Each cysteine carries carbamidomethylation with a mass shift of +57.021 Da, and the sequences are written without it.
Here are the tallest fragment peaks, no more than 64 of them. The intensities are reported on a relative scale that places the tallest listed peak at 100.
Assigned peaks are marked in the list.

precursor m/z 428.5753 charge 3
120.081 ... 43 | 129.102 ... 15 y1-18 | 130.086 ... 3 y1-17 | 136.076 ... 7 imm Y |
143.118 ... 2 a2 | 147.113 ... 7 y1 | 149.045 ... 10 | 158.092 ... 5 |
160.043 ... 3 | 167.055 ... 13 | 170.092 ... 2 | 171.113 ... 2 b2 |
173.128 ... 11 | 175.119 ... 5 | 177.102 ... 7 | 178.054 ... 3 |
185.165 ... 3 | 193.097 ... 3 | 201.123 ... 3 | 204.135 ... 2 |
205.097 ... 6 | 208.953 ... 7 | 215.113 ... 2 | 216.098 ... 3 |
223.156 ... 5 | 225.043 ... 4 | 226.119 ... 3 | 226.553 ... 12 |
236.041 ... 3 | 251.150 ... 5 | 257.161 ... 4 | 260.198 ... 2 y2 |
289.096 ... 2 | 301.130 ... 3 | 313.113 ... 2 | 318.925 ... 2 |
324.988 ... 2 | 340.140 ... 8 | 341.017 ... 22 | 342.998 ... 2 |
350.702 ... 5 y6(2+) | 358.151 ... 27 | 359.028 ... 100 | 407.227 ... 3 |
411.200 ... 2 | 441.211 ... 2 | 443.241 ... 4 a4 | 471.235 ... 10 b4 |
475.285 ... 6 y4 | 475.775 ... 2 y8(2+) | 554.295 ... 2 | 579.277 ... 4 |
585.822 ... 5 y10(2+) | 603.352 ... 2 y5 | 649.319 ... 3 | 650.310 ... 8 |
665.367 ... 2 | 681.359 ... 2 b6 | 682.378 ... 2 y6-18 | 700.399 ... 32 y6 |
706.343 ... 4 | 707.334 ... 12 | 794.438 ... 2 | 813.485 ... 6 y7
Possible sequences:
1. IGYHIPQSQLK | 0.99
Mods: none; Molecular formula: C59H94N16O16; Matched intensity: 24%; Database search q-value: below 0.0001; Taxon: Fervidobacterium pennivorans; Neutral mass: 1282.704 Da

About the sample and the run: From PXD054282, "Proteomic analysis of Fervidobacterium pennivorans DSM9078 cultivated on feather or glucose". Organism: Fervidobacterium pennivorans DSM 9078. Sample details: strain: DSM 9078; genome: CP003260. The digesting enzyme was trypsin. The mass spectrometer was Orbitrap Exploris 480.